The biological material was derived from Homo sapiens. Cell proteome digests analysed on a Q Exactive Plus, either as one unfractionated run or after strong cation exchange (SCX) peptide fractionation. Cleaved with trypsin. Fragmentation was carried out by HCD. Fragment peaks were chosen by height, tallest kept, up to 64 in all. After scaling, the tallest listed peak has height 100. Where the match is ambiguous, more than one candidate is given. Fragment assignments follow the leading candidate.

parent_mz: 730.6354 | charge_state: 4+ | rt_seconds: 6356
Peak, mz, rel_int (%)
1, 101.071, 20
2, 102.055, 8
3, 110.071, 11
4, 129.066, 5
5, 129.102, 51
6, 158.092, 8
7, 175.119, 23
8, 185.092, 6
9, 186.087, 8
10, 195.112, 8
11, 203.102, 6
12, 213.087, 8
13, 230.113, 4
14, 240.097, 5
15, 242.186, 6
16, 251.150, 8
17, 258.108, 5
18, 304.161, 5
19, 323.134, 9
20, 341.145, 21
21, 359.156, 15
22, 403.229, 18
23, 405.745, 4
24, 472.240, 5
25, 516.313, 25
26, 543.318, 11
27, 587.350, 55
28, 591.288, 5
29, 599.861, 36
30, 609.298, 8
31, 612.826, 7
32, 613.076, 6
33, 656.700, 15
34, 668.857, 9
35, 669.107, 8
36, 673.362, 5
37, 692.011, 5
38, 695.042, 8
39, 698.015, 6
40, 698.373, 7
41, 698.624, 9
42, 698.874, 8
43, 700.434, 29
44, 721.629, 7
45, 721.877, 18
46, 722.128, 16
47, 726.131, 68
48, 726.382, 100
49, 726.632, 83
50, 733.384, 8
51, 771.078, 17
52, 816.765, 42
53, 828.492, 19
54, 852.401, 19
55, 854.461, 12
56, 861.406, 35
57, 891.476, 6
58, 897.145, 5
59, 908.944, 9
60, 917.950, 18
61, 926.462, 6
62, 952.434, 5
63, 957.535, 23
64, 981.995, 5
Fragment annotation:
imm. Q	101.07
a1	102.06
imm. H	110.07
y1-17	158.09
y1	175.12
internal GQ	186.09
a2	203.10
b2-18	213.09
internal TQ	230.11
internal QE-18	240.10
internal LK	242.19
internal LH	251.15
internal QE	258.11
y2	304.16
b3-18	341.15
b3	359.16
y3	403.23
y7-18^2	405.75
b4	472.24
y4	516.31
y9^2	543.32
y5	587.35
b5-18	591.29
y10^2	599.86
b5	609.30
y17^3	656.70
y18^3	695.04
b18^3	698.02
y24^4	698.37
y24^4 13C	698.62
y24^4 13C2	698.87
y6	700.43
parent-18^4	726.13
parent-17^4	726.38
parent-17^4 13C	726.63
y19^3	733.38
y20^3	771.08
y21^3	816.77
y7	828.49
b15-18^2	852.40
y22^3	854.46
b15^2	861.41
y23^3	897.15
b16-18^2	908.94
b16^2	917.95
b8	952.43
y8	957.54
b17^2	982.00
Possible peptides:
* ETQLHLDDALRGQEDLKEQLAIVER (near certain)
PTMs: none; Molecular formula: C124H207N37O44; Explained intensity: 84%; Protein: Myosin-8 (MYH8, P13535); Residues: 1655-1679; Species: Homo sapiens; Neutral mass: 2918.512 Da